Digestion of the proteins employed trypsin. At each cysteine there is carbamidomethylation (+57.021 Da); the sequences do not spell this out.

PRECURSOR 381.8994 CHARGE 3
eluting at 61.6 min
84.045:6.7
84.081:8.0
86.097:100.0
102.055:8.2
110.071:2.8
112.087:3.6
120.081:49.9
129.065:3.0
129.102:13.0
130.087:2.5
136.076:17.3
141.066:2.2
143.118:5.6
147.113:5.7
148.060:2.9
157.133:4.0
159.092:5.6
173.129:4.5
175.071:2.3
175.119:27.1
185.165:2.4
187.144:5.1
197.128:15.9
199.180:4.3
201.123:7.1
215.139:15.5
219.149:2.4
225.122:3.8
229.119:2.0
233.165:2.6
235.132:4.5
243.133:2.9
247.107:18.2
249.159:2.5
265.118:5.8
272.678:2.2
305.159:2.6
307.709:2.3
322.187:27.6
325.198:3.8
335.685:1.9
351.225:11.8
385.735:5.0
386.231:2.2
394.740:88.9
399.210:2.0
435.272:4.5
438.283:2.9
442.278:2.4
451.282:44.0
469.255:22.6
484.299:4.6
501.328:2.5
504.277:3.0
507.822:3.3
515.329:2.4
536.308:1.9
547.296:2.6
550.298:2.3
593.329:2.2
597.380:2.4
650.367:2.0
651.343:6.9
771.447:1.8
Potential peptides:
1. ELISSLGLRR (prob. 0.99)
Modifications: none
Share of listed intensity explained: 56%
Bonds covered: 7 of 9
Neutral mass: 1142.676 Da
Peak assignments: 175.119 (y1), 501.328 (y4), 307.709 (y5^2), 351.225 (y6^2), 394.740 (y7^2), 451.282 (y8^2), 507.822 (y9^2), 243.133 (b2), 484.299 (y4-17), 597.380 (y5-17), 771.447 (y7-17), 385.735 (y7-18^2), 386.231 (y7-17^2), 442.278 (y8-18^2), 225.122 (b2-18), 102.055 (a1), 215.139 (a2), 173.129 (int. IS-28), 175.071 (int. SS), 201.123 (int. IS), 84.045 (immonium E-18), 86.097 (immonium L/I), 112.087 (immonium R-17)